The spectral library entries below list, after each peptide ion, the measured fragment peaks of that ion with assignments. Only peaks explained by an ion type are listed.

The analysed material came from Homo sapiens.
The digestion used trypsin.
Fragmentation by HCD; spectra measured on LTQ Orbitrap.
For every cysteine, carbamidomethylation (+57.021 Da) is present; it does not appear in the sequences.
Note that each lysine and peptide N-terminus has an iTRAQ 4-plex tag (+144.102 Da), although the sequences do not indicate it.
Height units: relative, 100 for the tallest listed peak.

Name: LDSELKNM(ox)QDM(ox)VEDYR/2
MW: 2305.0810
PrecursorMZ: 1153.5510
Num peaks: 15
112.087 4 imm R-NH3
136.075 7 imm Y
157.108 5 y1-H2O
158.092 6 y1-NH3
175.119 16 y1
321.156 12 y2-NH3
338.182 100 y2
373.222 9 b2
453.209 5 y3
571.286 5 b4-H2O
589.296 9 b4
681.325 3 y5
702.383 4 b5
739.877 3 b10 2+
764.359 6 y6-CH4SO
Est. probability: 99%

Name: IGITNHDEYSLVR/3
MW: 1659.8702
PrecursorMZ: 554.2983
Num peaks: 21
110.071 66 imm H
136.076 18 imm Y
145.109 79 tag ion
158.092 17 y1-NH3
175.119 34 y1
253.093 16 internal HD
382.216 21 b6-NH3 2+
400.306 48 a3
428.302 42 b3
439.729 46 b7-NH3 2+
448.242 77 b7 2+
474.304 74 y4
509.749 22 y8 2+
511.338 38 b4-H2O
512.764 22 b8 2+
548.624 33 prec-NH3 3+
625.384 21 b5-H2O
637.368 87 y5
643.392 100 b5
766.410 71 y6
881.437 33 y7
Est. probability: 99%